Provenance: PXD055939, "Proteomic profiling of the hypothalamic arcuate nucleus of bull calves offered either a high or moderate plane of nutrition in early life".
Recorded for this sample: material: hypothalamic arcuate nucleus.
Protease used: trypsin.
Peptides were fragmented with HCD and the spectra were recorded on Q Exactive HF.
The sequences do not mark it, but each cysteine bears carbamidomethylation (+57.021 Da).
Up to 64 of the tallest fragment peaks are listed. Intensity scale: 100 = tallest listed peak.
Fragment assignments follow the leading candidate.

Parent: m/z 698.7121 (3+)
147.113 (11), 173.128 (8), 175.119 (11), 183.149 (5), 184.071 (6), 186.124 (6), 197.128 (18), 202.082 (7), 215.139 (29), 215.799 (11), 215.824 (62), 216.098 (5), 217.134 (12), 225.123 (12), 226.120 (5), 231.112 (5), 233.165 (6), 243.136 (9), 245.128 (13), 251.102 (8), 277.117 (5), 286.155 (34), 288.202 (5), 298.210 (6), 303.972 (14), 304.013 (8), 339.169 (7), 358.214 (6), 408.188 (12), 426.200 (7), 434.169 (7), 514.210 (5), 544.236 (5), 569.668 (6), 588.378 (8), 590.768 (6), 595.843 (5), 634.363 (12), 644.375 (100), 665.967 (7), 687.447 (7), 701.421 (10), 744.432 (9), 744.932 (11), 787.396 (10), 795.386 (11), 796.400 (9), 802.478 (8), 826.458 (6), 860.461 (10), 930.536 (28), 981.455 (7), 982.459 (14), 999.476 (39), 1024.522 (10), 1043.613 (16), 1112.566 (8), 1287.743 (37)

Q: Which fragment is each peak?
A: {"y1": 175.119, "a2": 215.139, "b2-H2O": 225.123, "b2": 243.136, "b3-H2O": 339.169, "internal IPF": 358.214, "b4-H2O": 426.200, "y5": 588.378, "y11^2": 595.843, "y12^2": 644.375, "y6": 687.447, "y14^2": 744.432, "y14^2 iso1": 744.932, "y7": 802.478, "y16-H2O^2": 860.461, "y9": 930.536, "y10": 1043.613, "y12": 1287.743}

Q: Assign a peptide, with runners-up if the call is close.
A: ELNSYSIPFLGADVSVVKR, 99%

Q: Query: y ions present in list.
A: y1, y5, y6, y7, y9, y10, y11, y12 and y14.

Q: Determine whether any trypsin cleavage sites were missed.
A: The missed-cleavage count is 1, with no cut after K18.

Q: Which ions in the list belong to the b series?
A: b2.